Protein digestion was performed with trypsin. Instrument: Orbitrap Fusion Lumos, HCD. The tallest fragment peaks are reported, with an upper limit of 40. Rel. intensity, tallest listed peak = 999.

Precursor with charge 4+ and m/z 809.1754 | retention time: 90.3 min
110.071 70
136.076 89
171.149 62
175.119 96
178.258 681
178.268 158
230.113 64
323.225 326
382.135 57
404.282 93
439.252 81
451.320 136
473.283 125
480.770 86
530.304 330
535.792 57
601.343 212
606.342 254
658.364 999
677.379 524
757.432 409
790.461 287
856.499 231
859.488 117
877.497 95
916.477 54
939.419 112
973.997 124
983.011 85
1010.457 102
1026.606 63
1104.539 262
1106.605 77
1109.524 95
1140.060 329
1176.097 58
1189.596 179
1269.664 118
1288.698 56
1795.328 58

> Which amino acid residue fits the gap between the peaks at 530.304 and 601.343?
Delta = 71.039; match: alanine (A) (residue mass 71.037).

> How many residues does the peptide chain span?
A total of 29 residues.

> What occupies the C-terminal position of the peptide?
Arginine, written R.

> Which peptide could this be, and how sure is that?
[TMTpro]-VSDAISTQYPVVDHEFDAVVVGAGGAGLR
Reliability: very strong

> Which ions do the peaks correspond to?
175.119 is y1; 473.283 is y5; 530.304 is y6; 601.343 is y7; 658.364 is y8; 757.432 is y9; 856.499 is y10; 1026.606 is y12; 1288.698 is y14; 983.011 is y20 2+; 404.282 is b1; 606.342 is b3; 677.379 is b4; 790.461 is b5; 877.497 is b6; 1106.605 is b8; 1269.664 is b9; 1104.539 is b17 2+; 1140.060 is b18 2+; 1189.596 is b19 2+; 859.488 is b6-H2O; 230.113 is TQ internal; 382.135 is DHE internal; 110.071 is imm H; 136.076 is imm Y

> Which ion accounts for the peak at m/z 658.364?
The identity of the m/z 658.364 peak is y8: the last 8 residues (GAGGAGLR), charge 1+.

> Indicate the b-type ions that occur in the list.
b1, b3, b4, b5, b6, b8, b9, b17, b18 and b19.

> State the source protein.
Succinate dehydrogenase [ubiquinone] flavoprotein subunit, mitochondrial (Sdha, Q8K2B3), residues 47 to 75.